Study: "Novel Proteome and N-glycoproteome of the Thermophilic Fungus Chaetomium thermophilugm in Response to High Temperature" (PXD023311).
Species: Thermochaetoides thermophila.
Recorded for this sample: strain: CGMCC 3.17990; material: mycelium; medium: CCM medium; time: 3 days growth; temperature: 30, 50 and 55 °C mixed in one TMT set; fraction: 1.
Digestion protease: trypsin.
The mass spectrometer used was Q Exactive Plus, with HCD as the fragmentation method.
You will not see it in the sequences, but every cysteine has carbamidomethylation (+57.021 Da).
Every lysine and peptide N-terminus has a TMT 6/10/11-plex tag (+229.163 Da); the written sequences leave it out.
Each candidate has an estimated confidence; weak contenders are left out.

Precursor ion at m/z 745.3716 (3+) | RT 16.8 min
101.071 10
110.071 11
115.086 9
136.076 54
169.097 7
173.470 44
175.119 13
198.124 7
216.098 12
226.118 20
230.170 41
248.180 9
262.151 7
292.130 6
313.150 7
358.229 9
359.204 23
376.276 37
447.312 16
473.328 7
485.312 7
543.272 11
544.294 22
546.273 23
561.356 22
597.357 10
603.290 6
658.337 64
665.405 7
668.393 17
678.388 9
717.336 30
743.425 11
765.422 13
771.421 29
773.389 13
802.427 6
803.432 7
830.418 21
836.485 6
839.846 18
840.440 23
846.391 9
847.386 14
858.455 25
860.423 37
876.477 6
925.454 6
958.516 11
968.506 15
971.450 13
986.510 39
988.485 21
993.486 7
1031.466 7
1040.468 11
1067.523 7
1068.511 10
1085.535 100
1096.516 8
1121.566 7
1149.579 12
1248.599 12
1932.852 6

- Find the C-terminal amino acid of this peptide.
  Arginine (R)

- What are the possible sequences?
  QADNLSQYPQSGTQQPSR
Assignment confidence: 99%

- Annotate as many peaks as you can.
  - 1085.535: y_10
- 658.337: b_4
- 136.076: immonium Y
- 230.170: cleaved tag
- 986.510: b_7
- 860.423: y_8
- 771.421: b_5
- 858.455: b_6
- 359.204: y_3
- 840.440: b_6-H2O
- 544.294: b_3
- 988.485: y_9
- 226.118: internal-PQ
- 968.506: b_7-H2O
- 773.389: y_7
- 175.119: y_1
- 971.450: y_9-NH3
- 1149.579: b_8
- 1248.599: y_11
- 216.098: internal-SQ
- 958.516: a_7
- 543.272: y_10++
- 743.425: a_5
- 101.071: immonium Q
- 1068.511: y_10-NH3
- 358.229: b_1
- 313.150: internal-PQS
- 198.124: internal-PQ-CO
- 1067.523: y_10-H2O
- 262.151: y_2
- 292.130: internal-QY

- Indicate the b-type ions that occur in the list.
  b1, b3, b4, b5, b6, b7 and b8.